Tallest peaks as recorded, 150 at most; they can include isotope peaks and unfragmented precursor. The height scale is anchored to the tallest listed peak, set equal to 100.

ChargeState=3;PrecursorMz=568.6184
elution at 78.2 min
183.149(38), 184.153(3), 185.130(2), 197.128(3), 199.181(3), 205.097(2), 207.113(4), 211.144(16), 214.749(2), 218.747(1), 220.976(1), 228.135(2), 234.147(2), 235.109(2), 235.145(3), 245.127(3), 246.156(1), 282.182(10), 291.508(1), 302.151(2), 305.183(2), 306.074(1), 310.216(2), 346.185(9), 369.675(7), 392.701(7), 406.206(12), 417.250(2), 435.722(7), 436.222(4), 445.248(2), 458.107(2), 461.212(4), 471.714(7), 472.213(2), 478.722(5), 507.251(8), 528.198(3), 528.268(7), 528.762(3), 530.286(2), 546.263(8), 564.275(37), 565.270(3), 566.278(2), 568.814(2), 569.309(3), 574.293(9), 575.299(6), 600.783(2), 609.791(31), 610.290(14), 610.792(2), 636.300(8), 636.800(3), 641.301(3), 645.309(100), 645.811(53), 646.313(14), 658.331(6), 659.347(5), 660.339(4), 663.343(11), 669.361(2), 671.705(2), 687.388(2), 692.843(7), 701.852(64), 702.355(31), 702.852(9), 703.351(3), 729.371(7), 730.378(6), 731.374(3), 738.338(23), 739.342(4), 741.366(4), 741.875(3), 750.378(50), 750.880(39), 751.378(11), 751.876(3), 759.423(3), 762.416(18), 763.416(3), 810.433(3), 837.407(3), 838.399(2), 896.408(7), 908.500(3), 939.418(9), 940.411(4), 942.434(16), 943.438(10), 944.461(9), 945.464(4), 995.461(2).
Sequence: GFPLAYVGDVVGTGSSR with a sodium ion in place of a proton (+21.982 Da) (unlocalised)
Confidence: 90%
Observed mass: 1702.833 Da
Matched peaks:
- int PL-CO, 183.149
- int PL-CO isotope, 184.153
- int LA, 185.130
- b2, 205.097
- int AY-CO, 207.113
- int PL, 211.144
- int AY, 235.109
- y2-NH3, 245.127
- int PLA, 282.182
- b3, 302.151
- y4, 406.206
- int PLAY, 445.248
- y10^2+, 478.722
- y5, 507.251
- y6-H2O, 546.263
- y6, 564.275
- y12-H2O^2+, 600.783
- y12^2+, 609.791
- y12^2+ isotope, 610.290
- y12^2+ 2nd isotope, 610.792
- y13-H2O^2+, 636.300
- y13-H2O^2+ isotope, 636.800
- y13^2+, 645.309
- y13^2+ isotope, 645.811
- y13^2+ 2nd isotope, 646.313
- y7, 663.343
- y14-H2O^2+, 692.843
- y14^2+, 701.852
- y14^2+ isotope, 702.355
- y14^2+ 2nd isotope, 702.852
- y14^2+ 3rd isotope, 703.351
- y15-H2O^2+, 741.366
- y15-H2O^2+ isotope, 741.875
- y15^2+, 750.378
- y15^2+ isotope, 750.880
- y15^2+ 2nd isotope, 751.378
- y15^2+ 3rd isotope, 751.876
- y8, 762.416
- y8 isotope, 763.416
- y10-NH3, 939.418
- b9, 942.434
- b9 isotope, 943.438

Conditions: Urea denaturation, TCEP reduction, chloroacetamide alkylation, LysC and trypsin digestion, C18 stage-tip desalting; nanoLC (C18, 120 min gradient) on Q Exactive, DDA, HCD. Conditions of this sample: organism: Escherichia coli prey with Bdellovibrio bacteriovorus predator; strain: B. bacteriovorus HD100 Δbd0875 on E. coli S17-1; material: empty bdelloplasts enriched by Percoll gradient; genotype: predator deletion of bd0875 (MIDAS adhesin). Enzyme used for proteolysis: trypsin. Tandem mass spectra were obtained on Q Exactive by means of HCD fragmentation.